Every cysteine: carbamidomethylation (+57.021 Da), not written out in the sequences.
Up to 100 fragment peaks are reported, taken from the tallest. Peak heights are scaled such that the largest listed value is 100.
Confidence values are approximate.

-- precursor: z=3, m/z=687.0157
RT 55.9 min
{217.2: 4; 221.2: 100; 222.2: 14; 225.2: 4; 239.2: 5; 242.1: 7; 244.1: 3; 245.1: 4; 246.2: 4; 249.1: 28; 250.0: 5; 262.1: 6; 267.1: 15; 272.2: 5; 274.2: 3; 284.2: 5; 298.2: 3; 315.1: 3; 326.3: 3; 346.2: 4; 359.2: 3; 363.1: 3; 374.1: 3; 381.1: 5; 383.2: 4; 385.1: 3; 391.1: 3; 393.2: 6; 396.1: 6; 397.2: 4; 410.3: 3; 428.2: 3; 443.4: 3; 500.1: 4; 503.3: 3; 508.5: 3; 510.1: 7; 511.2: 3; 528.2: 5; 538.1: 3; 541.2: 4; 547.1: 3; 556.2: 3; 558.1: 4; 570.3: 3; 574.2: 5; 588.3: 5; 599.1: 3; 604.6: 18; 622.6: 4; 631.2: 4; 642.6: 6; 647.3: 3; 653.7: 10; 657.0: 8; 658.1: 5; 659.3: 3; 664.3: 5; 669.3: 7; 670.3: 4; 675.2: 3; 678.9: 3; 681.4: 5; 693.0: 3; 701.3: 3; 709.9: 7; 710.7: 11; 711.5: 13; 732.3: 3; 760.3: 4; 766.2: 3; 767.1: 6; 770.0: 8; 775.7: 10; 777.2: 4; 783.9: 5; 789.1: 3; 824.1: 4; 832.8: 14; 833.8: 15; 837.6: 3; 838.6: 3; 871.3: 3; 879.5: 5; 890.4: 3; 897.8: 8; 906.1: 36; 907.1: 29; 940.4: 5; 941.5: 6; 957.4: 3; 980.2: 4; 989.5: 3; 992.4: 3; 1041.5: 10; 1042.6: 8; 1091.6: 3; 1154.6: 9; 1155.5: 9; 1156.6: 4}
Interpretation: TFFNEHELTYLRDFVK
Assignment confidence: secure, 99%
Modifications: none
Elemental formula: C97H139N23O27
Theoretical neutral mass: 2058.0211 Da
Mass error: +2.0 ppm
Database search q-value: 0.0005
Organism: Bacillus subtilis
Order taken from the database: H6-E7, Y10-L11, R12-D13, F14-K16
What each peak is: 221.2 (a2) | 249.1 (b2) | 393.2 (y3) | 396.1 (b3) | 604.6 (y14+++) | 653.7 (y15+++) | 664.3 (y5) | 710.7 (y11++) | 775.7 (y12++) | 832.8 (y13++) | 833.8 (b13++) | 906.1 (y14++) | 940.4 (y7) | 1041.5 (y8) | 1042.6 (y8 isotope) | 1154.6 (y9)

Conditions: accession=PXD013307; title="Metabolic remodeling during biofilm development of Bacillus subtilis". Sample species: Bacillus subtilis subsp. subtilis NCIB 3610 = ATCC 6051 = DSM 10. Sample conditions: strain: NCIB 3610; material: pellicle biofilm cells; time: 32 h. The protease used was trypsin. The technique used to fragment the peptides was HCD. Fragments were measured at unit resolution, so match them within 0.5 m/z.